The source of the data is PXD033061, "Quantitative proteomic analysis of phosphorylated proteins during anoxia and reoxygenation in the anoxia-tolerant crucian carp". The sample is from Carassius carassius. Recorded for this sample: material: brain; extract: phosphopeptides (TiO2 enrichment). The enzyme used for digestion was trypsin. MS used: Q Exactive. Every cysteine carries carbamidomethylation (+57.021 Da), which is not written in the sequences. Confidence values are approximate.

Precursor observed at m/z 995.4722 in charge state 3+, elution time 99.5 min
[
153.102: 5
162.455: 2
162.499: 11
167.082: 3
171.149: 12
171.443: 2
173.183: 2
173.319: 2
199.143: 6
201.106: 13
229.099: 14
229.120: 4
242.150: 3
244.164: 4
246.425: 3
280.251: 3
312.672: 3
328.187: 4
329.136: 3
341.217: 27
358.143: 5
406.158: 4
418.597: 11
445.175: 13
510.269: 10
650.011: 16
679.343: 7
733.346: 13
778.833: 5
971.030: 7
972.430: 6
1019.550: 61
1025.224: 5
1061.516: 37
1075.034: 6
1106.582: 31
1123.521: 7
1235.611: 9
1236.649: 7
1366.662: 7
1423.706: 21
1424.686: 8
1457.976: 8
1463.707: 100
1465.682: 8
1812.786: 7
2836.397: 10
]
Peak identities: 244.164 = y2, 341.217 = y3, 1019.550 = y9, 1106.582 = y10, 1235.611 = y11, 1366.662 = y12, 1463.707 = y13, 199.143 = b2, 328.187 = b3, 733.346 = b6, 1061.516 = b9, 1423.706 = b13-H3PO4, 171.149 = a2, 201.106 = int PM-CO, 229.099 = int PM, 242.150 = int IQ, 358.143 = int PME, 406.158 = int EEF, 445.175 = int PMES, 679.343 = int PPNIQE
Proposed peptide: VVEEFEEKAPS(ph)PVPMESPPNIQEPPK
Confidence: good
PTMs: phosphorylation on S11 | Molecular formula: C130H203N30O46PS | Calculated monoisotopic mass: 2983.3926 Da | Matched intensity: 70% | Bond coverage: 11 of 25 | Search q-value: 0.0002 | Protein: Ras GTPase-activating protein-binding protein 2 (g3bp2a, A0A6P6JLI4) | Location: 219-244